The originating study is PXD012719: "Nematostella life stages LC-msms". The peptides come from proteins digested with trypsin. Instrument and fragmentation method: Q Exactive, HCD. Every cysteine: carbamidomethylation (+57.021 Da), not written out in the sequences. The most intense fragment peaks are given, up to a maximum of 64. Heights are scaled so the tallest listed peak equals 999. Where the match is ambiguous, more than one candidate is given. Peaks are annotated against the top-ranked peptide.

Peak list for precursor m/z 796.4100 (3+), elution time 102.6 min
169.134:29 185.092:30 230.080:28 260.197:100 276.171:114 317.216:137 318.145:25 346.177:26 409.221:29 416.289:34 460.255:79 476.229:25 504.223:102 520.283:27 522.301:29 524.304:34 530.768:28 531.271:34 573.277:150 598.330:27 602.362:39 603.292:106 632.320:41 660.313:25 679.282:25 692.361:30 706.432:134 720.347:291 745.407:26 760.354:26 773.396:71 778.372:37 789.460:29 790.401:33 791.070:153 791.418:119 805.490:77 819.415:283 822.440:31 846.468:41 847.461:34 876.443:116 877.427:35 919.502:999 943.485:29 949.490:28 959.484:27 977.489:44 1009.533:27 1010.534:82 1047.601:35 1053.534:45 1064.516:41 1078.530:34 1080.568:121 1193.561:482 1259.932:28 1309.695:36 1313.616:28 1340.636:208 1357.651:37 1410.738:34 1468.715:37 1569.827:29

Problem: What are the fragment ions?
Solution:
  260.197 y2 +IK
  317.216 y3 +G
  416.289 y4 +V
  602.362 y5 +W
  822.440 y7 +GY
  919.502 y8 +P
  460.255 y8^2
  1047.601 y9 +K
  524.304 y9^2
  1309.695 y11 +DF
  1410.738 y12 +T
  573.277 b5
  720.347 b6 +F
  819.415 b7 +V
  876.443 b8 +G
  977.489 b9 +T
  1078.530 b10 +T
  1193.561 b11 +D
  1340.636 b12 +F
  1468.715 b13 +K
  1064.516 b19^2
  959.484 b9-H2O
  530.768 b10-H2O^2
  791.418 a7
  949.490 a9
  790.401 prec-H2O^3
  276.171 FK internal
  318.145 PGY internal
  504.223 PGYW internal
  603.292 PGYWV internal
  660.313 PGYWVG internal
  531.271 b10-H2O^2 isotope

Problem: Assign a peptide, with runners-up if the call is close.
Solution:
* RGEVMFVGTTDFKPGYWVGIK, secure